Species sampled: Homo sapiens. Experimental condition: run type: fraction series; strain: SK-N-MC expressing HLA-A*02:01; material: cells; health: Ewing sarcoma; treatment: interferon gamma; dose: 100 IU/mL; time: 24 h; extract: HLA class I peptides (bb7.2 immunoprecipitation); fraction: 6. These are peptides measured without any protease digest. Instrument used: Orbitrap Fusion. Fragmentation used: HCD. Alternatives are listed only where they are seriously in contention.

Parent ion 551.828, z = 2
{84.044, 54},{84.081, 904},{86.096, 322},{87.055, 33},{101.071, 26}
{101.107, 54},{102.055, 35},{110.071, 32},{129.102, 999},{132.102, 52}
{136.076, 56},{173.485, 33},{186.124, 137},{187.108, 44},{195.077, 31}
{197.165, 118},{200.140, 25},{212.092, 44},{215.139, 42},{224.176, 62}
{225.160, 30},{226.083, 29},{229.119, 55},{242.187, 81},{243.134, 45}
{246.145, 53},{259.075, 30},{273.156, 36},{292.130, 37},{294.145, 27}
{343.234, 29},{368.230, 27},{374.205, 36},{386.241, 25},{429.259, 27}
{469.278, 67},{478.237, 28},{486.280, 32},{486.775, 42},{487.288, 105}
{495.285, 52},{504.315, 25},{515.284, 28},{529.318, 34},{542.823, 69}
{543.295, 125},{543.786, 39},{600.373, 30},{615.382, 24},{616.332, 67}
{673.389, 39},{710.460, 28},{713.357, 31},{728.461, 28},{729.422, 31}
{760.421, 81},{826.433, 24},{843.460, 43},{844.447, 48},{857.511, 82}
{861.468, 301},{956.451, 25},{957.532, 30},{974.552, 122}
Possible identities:
1) KLTSGKLENL, 0.99
PTMs: none | Backbone bonds with an ion: 9 of 9 | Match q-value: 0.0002 | Protein's organism: Homo sapiens | Precursor neutral mass: 1101.641 Da
Fragment ions: 84.081 = imm. K-17; 86.096 = imm. L/I; 861.468 = y8; 974.552 = y9; 487.288 = b5; 857.511 = b8; 760.421 = y7; 242.187 = b2; 542.823 = p-18^2; 469.278 = b5-18; 224.176 = b2-18; 229.119 = y2-17; 84.044 = imm. E-18; 101.107 = a1; 246.145 = y2; 132.102 = y1; 844.447 = y8-17; 843.460 = y8-18; 673.389 = y6; 374.205 = internal TSGK; 273.156 = internal SGK; 102.055 = imm. E; 87.055 = imm. N; 486.280 = b9^2; 225.160 = b2-17; 957.532 = y9-17; 343.234 = b3; 728.461 = b7; 710.460 = b7-18; 429.259 = b8^2; 386.241 = internal SGKL; 615.382 = b6